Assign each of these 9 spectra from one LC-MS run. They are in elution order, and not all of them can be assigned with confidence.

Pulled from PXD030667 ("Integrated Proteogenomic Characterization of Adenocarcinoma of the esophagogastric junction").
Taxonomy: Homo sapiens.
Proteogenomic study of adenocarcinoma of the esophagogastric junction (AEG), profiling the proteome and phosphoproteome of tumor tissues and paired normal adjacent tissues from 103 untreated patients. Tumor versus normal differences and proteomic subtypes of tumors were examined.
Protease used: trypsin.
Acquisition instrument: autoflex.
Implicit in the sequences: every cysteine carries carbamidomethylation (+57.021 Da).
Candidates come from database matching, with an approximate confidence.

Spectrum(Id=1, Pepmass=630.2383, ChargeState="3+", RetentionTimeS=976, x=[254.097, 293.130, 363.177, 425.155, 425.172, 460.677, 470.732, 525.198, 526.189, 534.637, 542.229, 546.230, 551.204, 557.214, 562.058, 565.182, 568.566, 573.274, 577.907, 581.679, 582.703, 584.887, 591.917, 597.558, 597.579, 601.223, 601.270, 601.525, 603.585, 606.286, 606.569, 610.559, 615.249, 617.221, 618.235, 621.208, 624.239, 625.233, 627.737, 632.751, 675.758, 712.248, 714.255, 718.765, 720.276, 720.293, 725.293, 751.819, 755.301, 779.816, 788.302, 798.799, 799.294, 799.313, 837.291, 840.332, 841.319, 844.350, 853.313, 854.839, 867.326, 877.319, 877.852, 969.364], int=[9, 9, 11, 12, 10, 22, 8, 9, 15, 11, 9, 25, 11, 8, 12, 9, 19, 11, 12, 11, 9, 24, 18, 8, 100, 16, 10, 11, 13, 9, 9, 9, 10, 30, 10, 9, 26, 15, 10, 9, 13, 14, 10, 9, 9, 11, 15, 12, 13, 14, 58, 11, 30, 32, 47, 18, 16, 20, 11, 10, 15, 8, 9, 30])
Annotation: 293.130 y2 +HH, 725.293 y6, 840.332 y7 +D, 969.364 y8 +E, 837.291 y14++, 601.223 y15+++ +K, 712.248 b6, 425.155 b7++ +H, 460.677 b8++ +A, 525.198 b9++ +E, 582.703 b10++ +D, 675.758 b12++ +SV, 798.799 b14++ +MD, 867.326 b15++ +H, 788.302 y14-H3PO4++, 617.221 b11-H2O++, 597.579 parent-H3PO4+++, 624.239 parent-H2O+++
Ranked matches:
#1 SKS(+79.97)EEAHAEDSVMDHH (98%)
Modifications: phosphorylation on S3; Formula: C72H110N23O33PS; Explained intensity: 44%; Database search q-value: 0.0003; Taxon: Homo sapiens

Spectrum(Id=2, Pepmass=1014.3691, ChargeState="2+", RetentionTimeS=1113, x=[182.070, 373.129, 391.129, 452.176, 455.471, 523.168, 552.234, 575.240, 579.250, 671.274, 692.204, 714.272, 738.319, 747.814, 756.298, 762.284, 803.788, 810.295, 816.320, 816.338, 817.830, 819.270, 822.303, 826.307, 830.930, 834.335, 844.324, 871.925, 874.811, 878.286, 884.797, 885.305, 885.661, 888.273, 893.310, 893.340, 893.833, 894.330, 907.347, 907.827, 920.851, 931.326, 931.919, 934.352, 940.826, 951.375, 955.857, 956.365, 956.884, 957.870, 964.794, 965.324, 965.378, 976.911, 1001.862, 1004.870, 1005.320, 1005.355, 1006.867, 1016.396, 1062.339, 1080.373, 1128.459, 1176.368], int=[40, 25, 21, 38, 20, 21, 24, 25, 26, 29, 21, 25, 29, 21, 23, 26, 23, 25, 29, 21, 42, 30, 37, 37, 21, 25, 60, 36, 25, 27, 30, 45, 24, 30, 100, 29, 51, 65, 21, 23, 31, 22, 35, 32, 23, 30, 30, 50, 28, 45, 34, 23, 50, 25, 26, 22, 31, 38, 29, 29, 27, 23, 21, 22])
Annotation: 834.335 y7, 893.310 y15++, 816.338 y7-H2O, 844.324 y15-H3PO4++, 884.797 y15-NH3++, 452.176 b4-NH3, 579.250 b5-H2O, 1062.339 b9-NH3, 1176.368 b10-H2O, 810.295 b14-NH3++, 874.811 b15-NH3++, 965.378 parent-H3PO4++, 1005.355 parent-H2O++, 885.305 y15-NH3++ isotope
Ranked matches:
#1 QNPEQS(+79.97)ADEDAEKNEED (50%)

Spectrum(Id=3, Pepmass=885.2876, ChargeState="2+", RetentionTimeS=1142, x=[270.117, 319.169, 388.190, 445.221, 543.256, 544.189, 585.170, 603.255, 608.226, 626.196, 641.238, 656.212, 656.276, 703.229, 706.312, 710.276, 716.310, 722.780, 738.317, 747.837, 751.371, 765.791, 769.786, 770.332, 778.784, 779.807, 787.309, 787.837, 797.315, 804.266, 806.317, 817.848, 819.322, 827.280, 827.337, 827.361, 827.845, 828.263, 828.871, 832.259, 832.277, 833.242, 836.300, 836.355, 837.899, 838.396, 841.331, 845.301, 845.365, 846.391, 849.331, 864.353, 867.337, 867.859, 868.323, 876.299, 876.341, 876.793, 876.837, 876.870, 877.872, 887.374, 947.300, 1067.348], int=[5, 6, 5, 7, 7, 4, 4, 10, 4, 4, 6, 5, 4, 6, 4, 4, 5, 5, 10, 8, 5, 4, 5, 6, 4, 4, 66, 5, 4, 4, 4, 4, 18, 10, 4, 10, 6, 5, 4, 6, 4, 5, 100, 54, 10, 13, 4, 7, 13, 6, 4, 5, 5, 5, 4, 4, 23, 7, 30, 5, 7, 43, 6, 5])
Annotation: 319.169 y3 +SGR, 656.276 y6 +LGS(+79.97), 1067.348 y9 +EDS(+79.97), 703.229 b5, 832.277 b6 +E, 947.300 b7 +D, 388.190 y4-H3PO4, 445.221 y5-H3PO4, 626.196 y11-H3PO4++, 849.331 b7-H3PO4, 836.300 parent-H3PO4++, 876.299 parent-H2O++, 876.793 parent-H2O++ isotope
Ranked matches:
#1 KYES(+79.97)DEDS(+79.97)LGS(+79.97)SGR (50%)
#2 KYES(+79.97)DEDS(+79.97)LGSS(+79.97)GR (15%)
#3 KY(+79.97)ESDEDS(+79.97)LGS(+79.97)SGR (10%)

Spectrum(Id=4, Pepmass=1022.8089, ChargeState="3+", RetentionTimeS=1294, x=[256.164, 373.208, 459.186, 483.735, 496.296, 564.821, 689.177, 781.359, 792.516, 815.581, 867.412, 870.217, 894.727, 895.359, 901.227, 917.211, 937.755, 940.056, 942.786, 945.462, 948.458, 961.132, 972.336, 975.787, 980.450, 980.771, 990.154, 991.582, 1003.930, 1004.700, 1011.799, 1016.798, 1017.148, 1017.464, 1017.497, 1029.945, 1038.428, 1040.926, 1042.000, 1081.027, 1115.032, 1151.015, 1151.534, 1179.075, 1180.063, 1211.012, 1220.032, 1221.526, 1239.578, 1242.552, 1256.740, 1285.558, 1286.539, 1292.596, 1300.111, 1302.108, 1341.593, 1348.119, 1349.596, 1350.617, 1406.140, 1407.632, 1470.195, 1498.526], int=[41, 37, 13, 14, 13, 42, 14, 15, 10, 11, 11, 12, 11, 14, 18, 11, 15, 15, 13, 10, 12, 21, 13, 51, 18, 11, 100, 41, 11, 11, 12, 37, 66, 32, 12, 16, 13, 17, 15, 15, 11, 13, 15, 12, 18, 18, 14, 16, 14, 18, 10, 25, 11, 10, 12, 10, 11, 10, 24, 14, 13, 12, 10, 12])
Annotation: 373.208 y3 +PEK, 991.582 y9, 496.296 y9++, 564.821 y10++ +H, 1256.740 y11 +K, 1285.558 y21++, 1349.596 y22++ +Q, 1406.140 y23++ +I, 937.755 y23+++, 256.164 b3 +AAL, 1038.428 b17++, 1115.032 y19-H3PO4++, 1179.075 y20-H3PO4++, 990.154 parent-H3PO4+++, 1016.798 parent-H2O+++, 1017.148 parent-NH3+++
Ranked matches:
#1 AALIQDQS(+79.97)EEEEEEEKHPPKPAKPEK (90%)
Modifications: phosphorylation on S8; Formula: C128H205N34O51P; Explained intensity: 42%; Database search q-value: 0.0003; Taxon: Homo sapiens

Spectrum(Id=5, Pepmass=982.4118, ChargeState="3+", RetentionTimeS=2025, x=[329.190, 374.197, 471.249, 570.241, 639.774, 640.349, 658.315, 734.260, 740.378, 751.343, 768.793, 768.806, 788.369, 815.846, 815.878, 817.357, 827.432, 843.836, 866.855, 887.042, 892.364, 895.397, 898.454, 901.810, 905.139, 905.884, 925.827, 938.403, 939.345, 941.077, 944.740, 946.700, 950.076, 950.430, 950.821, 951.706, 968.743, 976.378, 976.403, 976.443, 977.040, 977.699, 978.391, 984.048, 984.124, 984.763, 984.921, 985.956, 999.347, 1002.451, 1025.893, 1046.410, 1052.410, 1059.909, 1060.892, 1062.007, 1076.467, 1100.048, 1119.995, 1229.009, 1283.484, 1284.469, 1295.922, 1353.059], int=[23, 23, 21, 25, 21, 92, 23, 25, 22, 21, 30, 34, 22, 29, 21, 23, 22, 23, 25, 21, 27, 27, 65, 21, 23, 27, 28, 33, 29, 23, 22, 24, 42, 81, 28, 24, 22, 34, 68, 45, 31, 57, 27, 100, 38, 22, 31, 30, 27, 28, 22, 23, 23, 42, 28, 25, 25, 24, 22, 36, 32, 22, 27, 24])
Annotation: 471.249 y4, 740.378 y7 +TPA, 827.432 y8 +S, 898.454 y9 +A, 658.315 y13++, 751.343 y15++ +EG, 815.878 y16++ +E, 985.956 y19++ +PSR, 1076.467 y20++ +T(+79.97), 1119.995 y21++ +S, 1059.909 b20++, 1229.009 b24-H2O++, 976.403 parent-H2O+++
Ranked matches:
#1 TVSSDGCST(+79.97)PSREEGGCSLASTPATTLH (65%)
#2 TVSSDGCS(+79.97)TPSREEGGCSLASTPATTLH (5%)

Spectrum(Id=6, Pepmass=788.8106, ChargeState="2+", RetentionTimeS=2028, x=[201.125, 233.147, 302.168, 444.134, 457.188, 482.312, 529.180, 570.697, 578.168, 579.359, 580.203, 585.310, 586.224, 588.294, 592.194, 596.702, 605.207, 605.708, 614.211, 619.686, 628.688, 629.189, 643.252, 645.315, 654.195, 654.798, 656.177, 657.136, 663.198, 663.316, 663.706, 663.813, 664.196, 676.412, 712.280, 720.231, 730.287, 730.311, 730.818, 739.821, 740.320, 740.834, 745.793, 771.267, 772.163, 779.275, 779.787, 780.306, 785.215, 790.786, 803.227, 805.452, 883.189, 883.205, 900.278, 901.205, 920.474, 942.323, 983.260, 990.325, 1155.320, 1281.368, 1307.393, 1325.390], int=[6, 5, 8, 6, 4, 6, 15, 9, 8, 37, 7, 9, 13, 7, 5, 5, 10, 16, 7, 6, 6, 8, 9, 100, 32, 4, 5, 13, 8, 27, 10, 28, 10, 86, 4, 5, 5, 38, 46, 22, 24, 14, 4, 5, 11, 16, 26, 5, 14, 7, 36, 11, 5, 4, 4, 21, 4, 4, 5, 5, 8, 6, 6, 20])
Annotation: 579.359 y5, 676.412 y6 +P, 805.452 y7 +E, 920.474 y8 +D, 657.136 b6, 772.163 b7 +D, 901.205 b8 +E, 444.134 b5-H3PO4, 803.227 b8-H3PO4, 900.278 b9-H3PO4, 739.821 parent-H3PO4++, 740.320 parent-H3PO4++ isotope
Ranked matches:
#1 SGDS(+79.97)DDDEPPPLPR (65%)
#2 S(+79.97)GDSDDDEPPPLPR (25%)
Taxon: Homo sapiens

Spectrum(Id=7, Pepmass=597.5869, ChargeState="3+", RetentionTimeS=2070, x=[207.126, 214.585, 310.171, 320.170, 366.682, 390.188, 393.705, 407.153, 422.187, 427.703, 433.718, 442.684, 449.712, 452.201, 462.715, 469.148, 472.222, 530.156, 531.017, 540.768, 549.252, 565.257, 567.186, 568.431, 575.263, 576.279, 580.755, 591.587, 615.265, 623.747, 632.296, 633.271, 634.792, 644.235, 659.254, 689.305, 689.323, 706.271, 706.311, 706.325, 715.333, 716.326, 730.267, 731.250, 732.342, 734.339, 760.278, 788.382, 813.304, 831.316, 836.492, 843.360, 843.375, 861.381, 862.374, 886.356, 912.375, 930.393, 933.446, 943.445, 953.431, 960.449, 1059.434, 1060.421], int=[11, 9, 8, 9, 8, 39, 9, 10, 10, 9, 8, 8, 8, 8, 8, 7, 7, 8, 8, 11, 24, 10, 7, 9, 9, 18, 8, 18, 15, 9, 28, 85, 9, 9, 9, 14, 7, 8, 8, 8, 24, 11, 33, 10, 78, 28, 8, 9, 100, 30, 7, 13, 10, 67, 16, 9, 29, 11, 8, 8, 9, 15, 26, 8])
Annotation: 390.188 y3 +PHH, 633.271 y5 +EN, 732.342 y6 +V, 861.381 y7 +E, 960.449 y8 +V, 320.170 b2 +RY, 730.267 b5 +S(+79.97)WG, 831.316 b6 +T, 930.393 b7 +V, 1059.434 b8 +E, 615.265 y5-H2O, 843.375 y7-H2O, 422.187 y7-H2O++, 472.222 y8-NH3++, 575.263 b4-H3PO4, 632.296 b5-H3PO4, 813.304 b6-H2O, 407.153 b6-H2O++, 912.375 b7-H2O, 591.587 parent-H2O+++
Ranked matches:
#1 RYS(+79.97)WGTVEVENPHH (95%)
Modifications: phosphorylation on S3; Formula: C76H108N23O26P; Explained intensity: 58%; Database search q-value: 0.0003; Taxon: Homo sapiens

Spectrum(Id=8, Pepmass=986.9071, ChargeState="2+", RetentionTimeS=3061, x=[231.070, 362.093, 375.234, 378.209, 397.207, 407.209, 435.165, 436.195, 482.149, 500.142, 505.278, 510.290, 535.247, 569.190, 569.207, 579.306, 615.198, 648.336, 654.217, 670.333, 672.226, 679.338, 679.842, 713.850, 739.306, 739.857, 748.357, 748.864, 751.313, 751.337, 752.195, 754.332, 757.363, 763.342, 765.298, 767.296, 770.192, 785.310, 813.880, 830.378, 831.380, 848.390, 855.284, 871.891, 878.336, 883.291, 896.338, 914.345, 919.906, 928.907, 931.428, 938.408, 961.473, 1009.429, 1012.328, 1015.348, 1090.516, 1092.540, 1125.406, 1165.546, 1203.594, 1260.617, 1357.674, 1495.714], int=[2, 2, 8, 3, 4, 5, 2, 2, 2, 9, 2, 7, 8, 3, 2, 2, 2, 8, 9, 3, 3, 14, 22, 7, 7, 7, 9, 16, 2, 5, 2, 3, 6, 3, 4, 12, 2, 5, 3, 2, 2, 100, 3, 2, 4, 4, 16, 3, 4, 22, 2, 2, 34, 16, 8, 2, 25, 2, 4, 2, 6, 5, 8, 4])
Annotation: 375.234 y3 +LSR, 751.337 y6 +SCE, 848.390 y7 +P, 961.473 y8 +L, 1090.516 y9 +E, 1203.594 y10 +L, 1260.617 y11 +G, 1357.674 y12 +P, 679.338 y12++, 770.192 b7, 883.291 b8 +L, 1012.328 b9 +E, 1125.406 b10 +L, 830.378 y7-H2O, 670.333 y12-H2O++, 713.850 y13-H3PO4++, 754.332 y13-NH3++, 757.363 y14-H3PO4++, 615.198 b6-H3PO4, 672.226 b7-H3PO4, 752.195 b7-H2O, 785.310 b8-H3PO4, 914.345 b9-H3PO4, 397.207 internal-PGLE, 435.165 internal-S(+79.97)PGL, 510.290 internal-PGLEL, 679.842 y12++ isotope, 831.380 y7-H2O isotope
Ranked matches:
#1 DDMSS(+79.97)PGLELPSCELSR (95%)
Modifications: phosphorylation on S5; Formula: C76H126N21O34PS2; Explained intensity: 59%; Taxon: Homo sapiens

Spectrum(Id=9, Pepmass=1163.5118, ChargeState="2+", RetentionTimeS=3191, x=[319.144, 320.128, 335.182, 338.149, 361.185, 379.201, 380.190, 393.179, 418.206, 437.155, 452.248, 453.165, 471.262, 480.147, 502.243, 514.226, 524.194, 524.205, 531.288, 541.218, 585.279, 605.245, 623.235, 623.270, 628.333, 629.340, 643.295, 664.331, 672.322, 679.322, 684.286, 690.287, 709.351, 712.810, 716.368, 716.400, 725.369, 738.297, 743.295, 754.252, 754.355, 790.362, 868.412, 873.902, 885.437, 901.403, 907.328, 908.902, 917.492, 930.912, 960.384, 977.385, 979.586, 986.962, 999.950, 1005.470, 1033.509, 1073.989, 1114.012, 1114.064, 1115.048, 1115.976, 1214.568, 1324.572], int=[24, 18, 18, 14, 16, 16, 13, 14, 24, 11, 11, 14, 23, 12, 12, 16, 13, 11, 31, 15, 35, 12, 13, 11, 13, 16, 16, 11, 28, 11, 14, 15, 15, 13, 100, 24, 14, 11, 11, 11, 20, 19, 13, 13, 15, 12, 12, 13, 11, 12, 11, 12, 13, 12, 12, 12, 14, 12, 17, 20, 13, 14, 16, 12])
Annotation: 319.144 y2 +HY, 418.206 y3 +V, 531.288 y4 +I, 716.368 y6 +GQ, 585.279 b5, 672.322 b6 +S, 885.437 b8 +VN, 1214.568 y11-H3PO4, 977.385 y17-NH3++, 452.248 b4-H2O, 754.355 b7-NH3, 868.412 b8-NH3
Ranked matches:
#1 IELNDSVNENS(+79.97)DTVGQIVHY (70%)
#2 IELNDSVNENSDT(+79.97)VGQIVHY (20%)
Taxon: Homo sapiens